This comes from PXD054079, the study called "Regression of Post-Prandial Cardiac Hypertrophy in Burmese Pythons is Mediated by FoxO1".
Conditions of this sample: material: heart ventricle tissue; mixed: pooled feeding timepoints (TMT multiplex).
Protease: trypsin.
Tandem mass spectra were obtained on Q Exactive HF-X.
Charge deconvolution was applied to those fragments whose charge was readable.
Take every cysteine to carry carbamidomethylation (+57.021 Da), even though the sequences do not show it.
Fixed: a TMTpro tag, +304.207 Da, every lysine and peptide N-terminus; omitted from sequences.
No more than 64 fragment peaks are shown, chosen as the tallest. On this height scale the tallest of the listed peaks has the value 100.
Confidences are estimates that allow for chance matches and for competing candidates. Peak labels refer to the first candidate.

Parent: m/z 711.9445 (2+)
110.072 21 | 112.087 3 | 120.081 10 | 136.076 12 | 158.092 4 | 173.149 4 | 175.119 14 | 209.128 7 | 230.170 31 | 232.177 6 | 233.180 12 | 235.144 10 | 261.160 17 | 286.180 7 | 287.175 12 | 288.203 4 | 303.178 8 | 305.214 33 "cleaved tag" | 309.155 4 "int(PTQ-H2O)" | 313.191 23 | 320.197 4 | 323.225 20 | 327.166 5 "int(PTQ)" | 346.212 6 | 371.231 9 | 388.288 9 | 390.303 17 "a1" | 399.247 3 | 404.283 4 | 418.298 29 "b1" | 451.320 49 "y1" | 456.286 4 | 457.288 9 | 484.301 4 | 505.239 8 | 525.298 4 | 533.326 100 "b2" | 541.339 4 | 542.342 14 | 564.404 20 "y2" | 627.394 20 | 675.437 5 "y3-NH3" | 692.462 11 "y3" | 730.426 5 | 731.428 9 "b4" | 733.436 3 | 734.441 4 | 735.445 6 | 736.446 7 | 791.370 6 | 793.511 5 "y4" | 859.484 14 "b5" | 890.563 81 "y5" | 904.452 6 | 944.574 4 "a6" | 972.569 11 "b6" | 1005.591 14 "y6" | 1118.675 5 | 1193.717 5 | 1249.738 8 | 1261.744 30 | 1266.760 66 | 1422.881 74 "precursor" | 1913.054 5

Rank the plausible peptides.
LDPTQLK (prob. 99%)

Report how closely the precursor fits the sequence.
Referenced to the computed m/z of 711.9442, the error is +0.4 ppm.

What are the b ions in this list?
b1, b2, b4, b5 and b6.

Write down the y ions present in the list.
y1, y2, y3, y4, y5 and y6.

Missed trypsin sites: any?
Zero missed sites.